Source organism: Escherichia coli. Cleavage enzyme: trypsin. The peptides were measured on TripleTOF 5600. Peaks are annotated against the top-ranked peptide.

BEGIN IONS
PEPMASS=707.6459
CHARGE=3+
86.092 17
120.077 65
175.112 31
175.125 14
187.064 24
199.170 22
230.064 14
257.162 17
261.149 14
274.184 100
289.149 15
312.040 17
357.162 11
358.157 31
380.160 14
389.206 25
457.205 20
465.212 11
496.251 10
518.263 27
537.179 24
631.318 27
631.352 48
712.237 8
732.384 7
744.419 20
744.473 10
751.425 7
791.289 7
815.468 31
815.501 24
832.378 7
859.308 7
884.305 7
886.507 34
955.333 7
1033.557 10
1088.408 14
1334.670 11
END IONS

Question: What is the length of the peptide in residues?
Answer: Length: 19 residues.

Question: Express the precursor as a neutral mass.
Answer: Evaluating 3 × (m/z − 1.00728) gives 2119.916 Da.

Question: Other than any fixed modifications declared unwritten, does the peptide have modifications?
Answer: Yes (carbamidomethylation on C5).

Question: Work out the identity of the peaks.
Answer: 274.18 [y(2)+], 518.26 [y(4)+], 631.35 [y(5)+], 744.42 [y(6)+], 815.47 [y(7)+], 886.51 [y(8)+], 1033.56 [y(9)+], 1334.67 [y(12)+], 537.18 [b(5)+], 257.16 [y(2)-NH3+], 884.31 [b(8)-H2O+]

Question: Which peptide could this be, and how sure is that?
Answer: GGDFC(+57.02)YSDGEFAAILEDVR [firm]

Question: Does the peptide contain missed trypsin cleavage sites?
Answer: Zero missed sites.

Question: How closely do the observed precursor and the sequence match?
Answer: The m/z should be 707.6458 in theory, so the error is +0.1 ppm.

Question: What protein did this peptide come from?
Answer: PF03932 family protein CutC (cutC, Q8XCH4), residues 62 to 80.

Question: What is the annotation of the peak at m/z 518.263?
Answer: The identity of the m/z 518.263 peak is y(4)+: the last 4 residues (EDVR), charge 1+.